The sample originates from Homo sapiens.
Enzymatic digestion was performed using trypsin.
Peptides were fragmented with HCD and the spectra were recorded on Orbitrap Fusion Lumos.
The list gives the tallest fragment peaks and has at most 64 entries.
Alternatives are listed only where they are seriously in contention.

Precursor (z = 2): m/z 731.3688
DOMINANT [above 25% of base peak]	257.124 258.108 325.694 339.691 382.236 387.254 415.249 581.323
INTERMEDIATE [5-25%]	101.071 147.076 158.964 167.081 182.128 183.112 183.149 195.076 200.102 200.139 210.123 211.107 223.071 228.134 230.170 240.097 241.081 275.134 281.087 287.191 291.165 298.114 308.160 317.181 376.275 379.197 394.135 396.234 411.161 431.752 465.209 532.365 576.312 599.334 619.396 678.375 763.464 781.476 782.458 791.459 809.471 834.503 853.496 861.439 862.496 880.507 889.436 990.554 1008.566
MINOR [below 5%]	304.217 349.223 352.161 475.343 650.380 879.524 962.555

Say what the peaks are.
101.071 is imm. Q, 147.076 is y1, 230.170 is intact tag, 257.124 is y2-H2O, 258.108 is y2-NH3, 275.134 is y2, 287.191 is b1, 387.254 is a2, 415.249 is b2, 581.323 is b4-H3PO4, 678.375 is b5-H3PO4, 791.459 is b6-H3PO4, 861.439 is a6, 862.496 is b7-H3PO4, 889.436 is b6, 990.554 is b8-H3PO4

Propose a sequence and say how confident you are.
(tmt)-GQPS(ph)PLAQVQQ [0.99]

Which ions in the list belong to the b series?
b1, b2 and b6.

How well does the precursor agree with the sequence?
Theory gives m/z 731.3687; the error is then +0.2 ppm.

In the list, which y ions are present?
y1 and y2.